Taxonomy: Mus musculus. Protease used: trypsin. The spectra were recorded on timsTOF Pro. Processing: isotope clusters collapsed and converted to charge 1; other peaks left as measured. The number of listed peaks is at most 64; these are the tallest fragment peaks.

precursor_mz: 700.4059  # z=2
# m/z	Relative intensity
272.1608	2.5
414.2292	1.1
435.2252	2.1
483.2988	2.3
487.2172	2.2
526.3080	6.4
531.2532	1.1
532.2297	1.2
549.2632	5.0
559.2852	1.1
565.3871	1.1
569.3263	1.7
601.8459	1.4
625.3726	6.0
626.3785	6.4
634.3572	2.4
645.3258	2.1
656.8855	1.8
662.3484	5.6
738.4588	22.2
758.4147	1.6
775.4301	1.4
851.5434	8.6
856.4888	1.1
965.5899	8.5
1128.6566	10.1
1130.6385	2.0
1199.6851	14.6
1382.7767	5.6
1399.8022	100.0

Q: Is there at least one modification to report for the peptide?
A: Modifications to report: none.

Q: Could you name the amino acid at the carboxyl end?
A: R, that is, arginine.

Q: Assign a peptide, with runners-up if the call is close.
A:
1) SLAYNIIVLTHR, 0.99

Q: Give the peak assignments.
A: y(4) (526.3080), y(5) (625.3726), y(6) (738.4588), y(7) (851.5434), y(8) (965.5899), y(8)++ (483.2988), y(9) (1128.6566), y(10) (1199.6851), y(11)++ (656.8855), b(3) (272.1608), b(4) (435.2252), b(5) (549.2632), b(6) (662.3484), b(7) (775.4301), b(5)-H2O (531.2532), b(5)-NH3 (532.2297), b(6)-NH3 (645.3258), b(7)-NH3 (758.4147), b(8)-H2O (856.4888), a(6) (634.3572), p (1399.8022)